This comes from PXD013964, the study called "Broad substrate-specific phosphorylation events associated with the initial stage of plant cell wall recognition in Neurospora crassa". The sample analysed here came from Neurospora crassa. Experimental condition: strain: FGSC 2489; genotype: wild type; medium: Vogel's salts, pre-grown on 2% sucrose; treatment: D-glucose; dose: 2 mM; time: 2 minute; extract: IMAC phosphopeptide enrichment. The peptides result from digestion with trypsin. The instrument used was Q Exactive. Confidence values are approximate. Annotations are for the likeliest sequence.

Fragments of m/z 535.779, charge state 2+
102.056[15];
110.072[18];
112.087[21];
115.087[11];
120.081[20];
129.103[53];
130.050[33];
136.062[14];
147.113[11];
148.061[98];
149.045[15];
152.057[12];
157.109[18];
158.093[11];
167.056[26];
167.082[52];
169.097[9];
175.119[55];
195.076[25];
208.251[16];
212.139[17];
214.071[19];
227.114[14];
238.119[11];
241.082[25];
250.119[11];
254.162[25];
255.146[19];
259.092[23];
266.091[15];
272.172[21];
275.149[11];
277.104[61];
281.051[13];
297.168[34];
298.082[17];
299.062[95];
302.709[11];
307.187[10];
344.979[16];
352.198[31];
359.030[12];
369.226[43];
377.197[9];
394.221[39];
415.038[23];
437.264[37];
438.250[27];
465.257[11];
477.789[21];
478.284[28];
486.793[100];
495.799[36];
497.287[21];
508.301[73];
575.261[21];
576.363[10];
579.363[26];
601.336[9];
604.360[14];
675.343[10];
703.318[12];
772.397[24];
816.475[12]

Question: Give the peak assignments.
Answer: immonium R-17 112.087 | y1-18 157.109 | y1-17 158.093 | y1 175.119 | b2 254.162 | y2-17 255.146 | y2 272.172 | b3-18 307.187 | y3-17 352.198 | y3 369.226 | b4-98 394.221 | p-98^2 486.793 | y5 579.363 | b6-98 604.360 | y8-98 816.475

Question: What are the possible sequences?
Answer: RPAS(ph)PLPPR, firm